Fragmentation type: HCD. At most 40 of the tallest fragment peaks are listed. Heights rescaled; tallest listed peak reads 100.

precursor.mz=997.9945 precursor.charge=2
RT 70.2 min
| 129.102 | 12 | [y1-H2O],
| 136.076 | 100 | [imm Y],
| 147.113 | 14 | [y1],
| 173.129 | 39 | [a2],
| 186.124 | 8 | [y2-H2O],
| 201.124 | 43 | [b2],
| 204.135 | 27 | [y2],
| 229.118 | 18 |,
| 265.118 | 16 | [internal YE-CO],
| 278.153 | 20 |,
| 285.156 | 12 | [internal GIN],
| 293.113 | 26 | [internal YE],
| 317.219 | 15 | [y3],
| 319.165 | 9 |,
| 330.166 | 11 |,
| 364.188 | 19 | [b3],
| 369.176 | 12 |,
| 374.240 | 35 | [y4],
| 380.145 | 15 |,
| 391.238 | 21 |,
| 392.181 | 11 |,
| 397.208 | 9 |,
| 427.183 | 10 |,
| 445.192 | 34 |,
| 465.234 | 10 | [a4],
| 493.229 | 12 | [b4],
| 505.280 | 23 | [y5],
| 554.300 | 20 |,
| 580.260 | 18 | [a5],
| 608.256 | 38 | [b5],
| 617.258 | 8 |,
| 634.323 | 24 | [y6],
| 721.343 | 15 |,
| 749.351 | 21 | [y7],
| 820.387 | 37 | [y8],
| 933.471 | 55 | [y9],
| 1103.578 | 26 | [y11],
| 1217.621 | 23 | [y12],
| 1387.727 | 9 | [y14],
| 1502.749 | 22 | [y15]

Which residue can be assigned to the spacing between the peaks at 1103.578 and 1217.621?
A residue mass of 114.043, that of asparagine (N), matches the observed gap of 114.043.

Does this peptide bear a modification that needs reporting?
Yes, it carries deamidation on N5.

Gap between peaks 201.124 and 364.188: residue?
Gap 163.064: tyrosine (Y), residue mass 163.063.

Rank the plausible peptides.
1. SLYEN(+0.98)GINGILADEMGLGK [99%]

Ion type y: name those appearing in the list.
y1, y2, y3, y4, y5, y6, y7, y8, y9, y11, y12, y14 and y15.

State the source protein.
SWI/SNF-related matrix-associated actin-dependent regulator of chromatin subfamily A member 5 (SMARCA5, O60264), residues 193 to 211.